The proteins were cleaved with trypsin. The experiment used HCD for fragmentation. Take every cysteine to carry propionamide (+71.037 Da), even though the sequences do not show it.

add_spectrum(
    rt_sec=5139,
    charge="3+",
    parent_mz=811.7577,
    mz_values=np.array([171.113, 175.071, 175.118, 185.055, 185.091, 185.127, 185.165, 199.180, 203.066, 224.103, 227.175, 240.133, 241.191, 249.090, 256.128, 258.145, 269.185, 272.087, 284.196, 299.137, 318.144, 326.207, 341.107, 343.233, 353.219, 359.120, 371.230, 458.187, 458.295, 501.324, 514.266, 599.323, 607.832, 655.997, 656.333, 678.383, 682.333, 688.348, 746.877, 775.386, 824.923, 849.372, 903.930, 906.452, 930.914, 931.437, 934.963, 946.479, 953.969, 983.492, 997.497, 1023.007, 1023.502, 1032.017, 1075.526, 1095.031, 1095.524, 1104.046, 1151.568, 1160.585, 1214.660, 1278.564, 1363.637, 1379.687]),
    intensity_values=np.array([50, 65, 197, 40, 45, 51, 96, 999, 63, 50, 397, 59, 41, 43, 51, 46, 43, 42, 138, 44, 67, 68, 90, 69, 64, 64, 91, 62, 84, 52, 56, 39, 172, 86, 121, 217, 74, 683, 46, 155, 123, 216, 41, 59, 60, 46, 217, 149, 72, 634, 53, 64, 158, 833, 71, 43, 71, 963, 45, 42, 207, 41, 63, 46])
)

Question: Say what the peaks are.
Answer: 175.12 -> y1 +R; 501.32 -> y4 +AVR; 1214.66 -> y11; 607.83 -> y11++; 746.88 -> y13++ +YD; 775.39 -> y14++ +G; 824.92 -> y15++ +V; 906.45 -> y16++ +Y; 934.96 -> y17++ +G; 983.49 -> y18++ +P; 1032.02 -> y19++ +P; 1075.53 -> y20++ +S; 1104.05 -> y21++ +G; 1160.59 -> y22++ +I; 227.18 -> b2 +LI; 284.20 -> b3 +G; 371.23 -> b4 +S; 599.32 -> y11-NH3++; 1023.01 -> y19-H2O++; 1023.50 -> y19-NH3++; 1095.03 -> y21-H2O++; 1095.52 -> y21-NH3++; 353.22 -> b4-H2O; 199.18 -> a2; 343.23 -> a4; 171.11 -> IG internal; 185.09 -> SP internal; 240.13 -> IGS-H2O internal; 258.15 -> IGS internal; 318.14 -> PGY internal; 514.27 -> PPGYV internal

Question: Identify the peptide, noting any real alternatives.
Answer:
1. LIGSPPGYVGYDQGGQLTEAVRR (99%)